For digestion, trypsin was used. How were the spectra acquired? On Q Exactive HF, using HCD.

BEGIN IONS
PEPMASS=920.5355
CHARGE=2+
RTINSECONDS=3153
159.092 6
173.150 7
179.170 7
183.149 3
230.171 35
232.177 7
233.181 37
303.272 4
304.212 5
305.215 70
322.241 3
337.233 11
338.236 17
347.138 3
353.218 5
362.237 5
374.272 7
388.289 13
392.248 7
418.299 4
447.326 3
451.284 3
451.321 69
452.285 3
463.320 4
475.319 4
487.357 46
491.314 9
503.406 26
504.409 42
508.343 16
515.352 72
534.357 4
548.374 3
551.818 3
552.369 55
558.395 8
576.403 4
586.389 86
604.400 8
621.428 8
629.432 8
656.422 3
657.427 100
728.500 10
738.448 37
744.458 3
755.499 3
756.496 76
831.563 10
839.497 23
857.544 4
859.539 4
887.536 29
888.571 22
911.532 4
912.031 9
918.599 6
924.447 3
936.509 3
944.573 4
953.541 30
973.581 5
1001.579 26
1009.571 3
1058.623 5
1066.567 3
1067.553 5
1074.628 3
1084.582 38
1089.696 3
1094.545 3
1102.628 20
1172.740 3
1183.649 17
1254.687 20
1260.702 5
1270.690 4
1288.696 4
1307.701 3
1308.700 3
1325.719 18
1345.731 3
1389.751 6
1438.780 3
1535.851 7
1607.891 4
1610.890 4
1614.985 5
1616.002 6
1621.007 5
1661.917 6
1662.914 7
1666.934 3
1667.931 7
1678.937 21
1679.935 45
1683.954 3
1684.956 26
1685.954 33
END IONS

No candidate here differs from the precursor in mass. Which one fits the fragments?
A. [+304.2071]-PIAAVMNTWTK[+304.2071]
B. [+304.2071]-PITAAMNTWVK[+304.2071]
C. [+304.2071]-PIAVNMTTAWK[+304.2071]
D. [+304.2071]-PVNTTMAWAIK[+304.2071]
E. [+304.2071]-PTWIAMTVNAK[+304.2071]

[+304.2071]-PIAAVMNTWTK[+304.2071] (A).

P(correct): 0.99
Interpreted peaks: 159.092 is W immonium | 305.215 is whole tag | 347.138 is internal-MNT | 374.272 is a1 | 451.321 is y1 | 487.357 is a2 | 515.352 is b2 | 534.357 is y2-H2O | 552.369 is y2 | 558.395 is a3 | 586.389 is b3 | 629.432 is a4 | 657.427 is b4 | 728.500 is a5 | 738.448 is y3 | 756.496 is b5 | 839.497 is y4 | 859.539 is a6 | 887.536 is b6 | 911.532 is precursor-H2O^2 | 912.031 is precursor-NH3^2 | 936.509 is y5-NH3 | 953.541 is y5 | 973.581 is a7 | 1001.579 is b7 | 1066.567 is y6-H2O | 1067.553 is y6-NH3 | 1074.628 is a8 | 1084.582 is y6 | 1102.628 is b8 | 1183.649 is y7 | 1254.687 is y8 | 1270.690 is b9-H2O | 1288.696 is b9 | 1307.701 is y9-H2O | 1308.700 is y9-NH3 | 1325.719 is y9 | 1389.751 is b10